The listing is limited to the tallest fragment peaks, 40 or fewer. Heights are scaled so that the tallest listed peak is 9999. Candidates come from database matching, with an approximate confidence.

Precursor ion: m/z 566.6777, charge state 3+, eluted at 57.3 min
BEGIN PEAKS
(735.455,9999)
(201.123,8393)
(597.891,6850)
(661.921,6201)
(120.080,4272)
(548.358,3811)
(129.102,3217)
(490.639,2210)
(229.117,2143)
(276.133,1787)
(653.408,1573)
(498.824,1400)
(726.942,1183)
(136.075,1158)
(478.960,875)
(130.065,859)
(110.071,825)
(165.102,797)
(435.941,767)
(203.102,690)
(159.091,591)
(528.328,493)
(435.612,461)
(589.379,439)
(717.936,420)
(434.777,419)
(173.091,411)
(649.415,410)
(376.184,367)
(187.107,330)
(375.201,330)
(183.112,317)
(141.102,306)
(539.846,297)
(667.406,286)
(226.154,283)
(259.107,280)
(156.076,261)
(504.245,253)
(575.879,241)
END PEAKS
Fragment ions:
immonium F	120.080
y3^2	165.102
y2	173.091
a2	201.123
b2	229.117
internal FQ	276.133
internal FQV	375.201
b3	376.184
y8^2	434.777
y13^3	490.639
y9^2	498.824
b4	504.245
y5	528.328
y10-NH3^2	539.846
y10^2	548.358
y11-NH3^2	589.379
y11^2	597.891
y12-NH3^2	653.408
y12^2	661.921
y13-NH3^2	726.942
y13^2	735.455
Best match: DIFQVVKALRKARPG [very high, 99%]
Mods: none; Formula: C77H132N24O19; Calculated mass: 1697.0101 Da; Explained intensity: 81%; Bonds covered: 9 of 14; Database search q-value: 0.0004; From protein: Receptor-type tyrosine-protein phosphatase C (PTPRC, P08575)

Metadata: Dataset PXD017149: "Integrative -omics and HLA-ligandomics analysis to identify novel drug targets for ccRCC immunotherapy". Sample origin: Homo sapiens. The sample: material: tumor tissue; clinical group: clear cell renal cell carcinoma; extract: HLA class II peptides (Tü39 and L243 immunoprecipitation). These are peptides measured without any protease digest. Spectra were acquired by HCD fragmentation; the instrument was LTQ Orbitrap.